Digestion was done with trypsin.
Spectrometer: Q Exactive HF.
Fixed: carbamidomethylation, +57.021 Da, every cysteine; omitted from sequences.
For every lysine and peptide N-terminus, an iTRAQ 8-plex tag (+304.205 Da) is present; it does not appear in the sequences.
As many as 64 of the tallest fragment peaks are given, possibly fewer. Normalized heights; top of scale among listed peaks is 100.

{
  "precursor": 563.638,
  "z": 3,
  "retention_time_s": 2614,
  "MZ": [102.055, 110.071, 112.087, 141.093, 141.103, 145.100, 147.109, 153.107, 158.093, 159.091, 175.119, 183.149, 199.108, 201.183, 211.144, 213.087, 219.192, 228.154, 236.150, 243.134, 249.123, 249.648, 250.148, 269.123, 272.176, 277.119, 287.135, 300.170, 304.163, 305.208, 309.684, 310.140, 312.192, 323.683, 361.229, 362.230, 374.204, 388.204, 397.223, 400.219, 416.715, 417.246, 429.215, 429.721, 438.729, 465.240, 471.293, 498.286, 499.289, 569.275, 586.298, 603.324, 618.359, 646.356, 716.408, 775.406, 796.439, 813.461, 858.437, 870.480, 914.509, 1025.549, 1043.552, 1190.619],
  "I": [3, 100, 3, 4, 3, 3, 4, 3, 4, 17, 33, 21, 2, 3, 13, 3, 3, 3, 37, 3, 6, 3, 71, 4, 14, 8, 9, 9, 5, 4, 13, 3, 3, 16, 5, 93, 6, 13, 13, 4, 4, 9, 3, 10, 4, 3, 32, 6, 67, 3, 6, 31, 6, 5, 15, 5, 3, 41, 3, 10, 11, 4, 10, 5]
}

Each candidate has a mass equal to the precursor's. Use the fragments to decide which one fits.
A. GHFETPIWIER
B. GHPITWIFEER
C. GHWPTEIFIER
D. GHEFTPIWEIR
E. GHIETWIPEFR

A, namely GHFETPIWIER. Count the b and y ions that match: 17 for A, 6 for B, 7 for C, 13 for D and 5 for E.

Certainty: near certain, 99%
Annotation:
- 102.055: immonium E
- 110.071: immonium H
- 112.087: immonium R-NH3
- 158.093: y1-NH3
- 159.091: immonium W
- 175.119: y1
- 183.149: int(PI-CO)
- 199.108: int(TP)
- 211.144: int(PI)
- 243.134: int(IE)
- 249.123: int(FE-CO)
- 250.148: b2++
- 272.176: int(IW-CO)
- 277.119: int(FE)
- 287.135: y2-NH3
- 300.170: int(IW)
- 304.163: y2
- 312.192: int(TPI)
- 323.683: b3++
- 362.230: b1
- 388.204: b4++
- 397.223: int(PIW)
- 400.219: y3-NH3
- 417.246: y3
- 429.215: int(WIE)
- 429.721: b5-H2O++
- 438.729: b5++
- 471.293: a2
- 499.289: b2
- 586.298: y4-NH3
- 603.324: y4
- 618.359: a3
- 646.356: b3
- 716.408: y5
- 775.406: b4
- 796.439: y6-NH3
- 813.461: y6
- 858.437: b5-H2O
- 914.509: y7
- 1025.549: y8-H2O
- 1043.552: y8
- 1190.619: y9